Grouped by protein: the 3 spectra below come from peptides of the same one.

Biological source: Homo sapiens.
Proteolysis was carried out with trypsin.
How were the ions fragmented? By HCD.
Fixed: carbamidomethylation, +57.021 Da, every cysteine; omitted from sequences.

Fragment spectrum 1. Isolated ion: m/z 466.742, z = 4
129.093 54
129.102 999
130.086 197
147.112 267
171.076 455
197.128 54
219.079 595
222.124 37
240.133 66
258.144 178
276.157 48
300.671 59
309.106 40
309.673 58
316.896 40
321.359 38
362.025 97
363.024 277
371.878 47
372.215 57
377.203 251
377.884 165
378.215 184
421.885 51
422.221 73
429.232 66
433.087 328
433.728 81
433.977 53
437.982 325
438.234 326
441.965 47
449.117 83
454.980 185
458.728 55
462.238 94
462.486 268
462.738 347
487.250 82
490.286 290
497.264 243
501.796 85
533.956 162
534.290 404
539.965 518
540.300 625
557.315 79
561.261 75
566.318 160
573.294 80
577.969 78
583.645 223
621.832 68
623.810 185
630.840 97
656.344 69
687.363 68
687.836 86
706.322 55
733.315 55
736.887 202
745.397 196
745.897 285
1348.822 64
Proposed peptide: DMKTQEEKQKQLTEK, near certain
Ion assignments:
* 129.102 = y_1-H2O
* 130.086 = y_1-NH3
* 147.112 = y_1
* 219.079 = a_2
* 258.144 = y_2-H2O
* 276.157 = y_2
* 300.671 = y_5-H2O 2+
* 309.673 = y_5 2+
* 377.203 = y_3
* 377.884 = y_9 3+
* 429.232 = y_7-NH3 2+
* 437.982 = y_14 4+
* 438.234 = y_14 4+ isotope
* 462.238 = precursor-H2O 4+
* 462.486 = precursor-NH3 4+
* 462.738 = precursor-NH3 4+ isotope
* 487.250 = int. KTQE
* 490.286 = y_4
* 497.264 = y_12 3+
* 501.796 = y_8 2+
* 539.965 = y_13 3+
* 540.300 = y_13 3+ isotope
* 557.315 = y_9-H2O 2+
* 566.318 = y_9 2+
* 573.294 = b_14 3+
* 583.645 = y_14 3+
* 621.832 = y_10-H2O 2+
* 623.810 = b_10 2+
* 630.840 = y_10 2+
* 687.836 = b_11 2+
* 733.315 = b_6
* 736.887 = y_12-NH3 2+
* 745.397 = y_12 2+
* 745.897 = y_12 2+ isotope

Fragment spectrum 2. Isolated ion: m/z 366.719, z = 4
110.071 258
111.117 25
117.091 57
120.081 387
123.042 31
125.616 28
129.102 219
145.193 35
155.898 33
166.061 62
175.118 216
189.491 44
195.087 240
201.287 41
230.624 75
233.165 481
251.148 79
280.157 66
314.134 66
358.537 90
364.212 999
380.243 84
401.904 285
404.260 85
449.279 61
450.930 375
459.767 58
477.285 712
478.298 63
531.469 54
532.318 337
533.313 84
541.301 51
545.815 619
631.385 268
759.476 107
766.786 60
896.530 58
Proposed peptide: IFIHGHKVQTKR, near certain
Ion assignments:
* 110.071 = Imm-H
* 120.081 = Imm-F
* 175.118 = y_1
* 195.087 = int. HG
* 233.165 = a_2
* 251.148 = int. IH
* 364.212 = y_9 3+
* 380.243 = y_6 2+
* 401.904 = y_10 3+
* 404.260 = y_3
* 450.930 = y_11 3+
* 477.285 = y_8 2+
* 532.318 = y_4
* 545.815 = y_9 2+
* 631.385 = y_5
* 759.476 = y_6
* 896.530 = y_7

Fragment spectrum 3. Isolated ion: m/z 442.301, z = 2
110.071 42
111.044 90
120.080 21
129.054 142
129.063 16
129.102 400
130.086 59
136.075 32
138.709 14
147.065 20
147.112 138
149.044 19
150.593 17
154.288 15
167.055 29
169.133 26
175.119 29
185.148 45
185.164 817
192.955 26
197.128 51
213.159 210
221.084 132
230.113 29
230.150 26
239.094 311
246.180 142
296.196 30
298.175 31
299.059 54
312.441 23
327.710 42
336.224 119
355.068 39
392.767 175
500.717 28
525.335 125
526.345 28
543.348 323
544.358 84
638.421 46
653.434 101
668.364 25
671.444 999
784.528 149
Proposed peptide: VIKTPVVK, near certain
Ion assignments:
* 129.102 = y_1-H2O
* 130.086 = y_1-NH3
* 147.112 = y_1
* 169.133 = int. PV-CO
* 185.164 = a_2
* 197.128 = int. PV
* 213.159 = b_2
* 230.150 = int. KT
* 246.180 = y_2
* 296.196 = int. PVV
* 298.175 = int. TPV
* 327.710 = y_6-NH3 2+
* 336.224 = y_6 2+
* 392.767 = y_7 2+
* 525.335 = y_5-H2O
* 543.348 = y_5
* 638.421 = b_6
* 653.434 = y_6-H2O
* 671.444 = y_6
* 784.528 = y_7

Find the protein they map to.
ATPase MORC2 (MORC2, Q9Y6X9).

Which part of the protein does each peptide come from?
IFIHGHKVQTKR (255-266), DMKTQEEKQKQLTEK (553-567), VIKTPVVK (714-721).

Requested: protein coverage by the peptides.
35 of 1032 amino acid residues (3%).